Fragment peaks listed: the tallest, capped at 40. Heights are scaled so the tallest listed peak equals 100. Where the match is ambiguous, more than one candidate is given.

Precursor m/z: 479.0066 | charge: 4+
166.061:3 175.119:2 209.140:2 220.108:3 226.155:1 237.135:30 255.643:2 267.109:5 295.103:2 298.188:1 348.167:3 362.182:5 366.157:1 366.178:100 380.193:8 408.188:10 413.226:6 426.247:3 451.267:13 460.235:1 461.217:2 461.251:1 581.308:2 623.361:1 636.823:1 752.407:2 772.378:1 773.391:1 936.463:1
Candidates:
- ARGQPLEPKVYTM[+15.9949]GPPR (confidence 0.90)
Mods: oxidation on M13 | Calculated mass: 1911.9989 Da | Mass error: -0.8 ppm | Share of listed intensity explained: 11% | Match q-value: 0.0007 | Order not fixed by the main ion series: R2-Q4, P8-K9, V10-M13, G14-P16
Peak annotations: y1 = 175.119, y4 = 426.247, y8 = 936.463, y10²⁺ = 581.308, y16⁴⁺ = 461.251, b4 = 413.226, b5²⁺ = 255.643, b6 = 623.361, b7 = 752.407, y7-CH4SO = 773.391, y11-H2O²⁺ = 636.823

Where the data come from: The sample: organism: Botrytis cinerea; strain: B05.10; material: mycelium; genotype: wild type; medium: YEPD; extract: anti-lactyllysine enriched tryptic peptides. Enzymatic digestion was performed using trypsin. For these measurements the instrument was Q Exactive HF and fragmentation was done by HCD.